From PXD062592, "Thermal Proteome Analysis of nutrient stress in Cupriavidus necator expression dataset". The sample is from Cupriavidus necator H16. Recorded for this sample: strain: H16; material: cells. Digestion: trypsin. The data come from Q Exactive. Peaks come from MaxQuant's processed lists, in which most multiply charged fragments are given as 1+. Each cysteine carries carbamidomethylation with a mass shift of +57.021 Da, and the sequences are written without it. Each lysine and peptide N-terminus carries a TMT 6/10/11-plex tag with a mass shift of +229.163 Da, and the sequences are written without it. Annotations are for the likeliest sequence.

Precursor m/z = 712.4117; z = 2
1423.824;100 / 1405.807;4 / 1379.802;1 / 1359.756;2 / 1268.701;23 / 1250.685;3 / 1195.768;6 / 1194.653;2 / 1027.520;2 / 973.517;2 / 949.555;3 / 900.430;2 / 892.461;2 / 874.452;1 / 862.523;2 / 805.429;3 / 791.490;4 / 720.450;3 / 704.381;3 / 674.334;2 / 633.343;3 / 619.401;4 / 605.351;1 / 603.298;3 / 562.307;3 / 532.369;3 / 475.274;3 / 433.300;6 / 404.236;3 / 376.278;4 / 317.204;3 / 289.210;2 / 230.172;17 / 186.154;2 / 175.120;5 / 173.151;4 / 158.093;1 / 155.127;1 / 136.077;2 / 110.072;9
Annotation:
precursor	1423.82
tag ion	230.17
y2	433.30
y1	376.28
y4	619.40
y6	791.49
b7	805.43
b1	317.20
b5	633.34
y5	720.45
y3	532.37
b6	704.38
b4	562.31
b2	404.24
y8	949.56
b3	475.27
b8	892.46
a1	289.21
b9-H2O	973.52
y7	862.52
b8-H2O	874.45
a5	605.35
Peptide: SSASAATSVGK
Confidence: 99%
Modifications: only the fixed ones | Molecular formula: C54[13C]8H108N14[15N]2O21 | Theoretical neutral mass: 1422.8084 Da | Precursor error: +0.3 ppm | Bonds covered: 10 of 10 | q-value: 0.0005 | Source protein: Diguanylate cyclase (H16_A0969, Q0KD09) | Residues: 2-12 | Precursor neutral mass: 1422.809 Da | Residues whose order the peaks leave open: none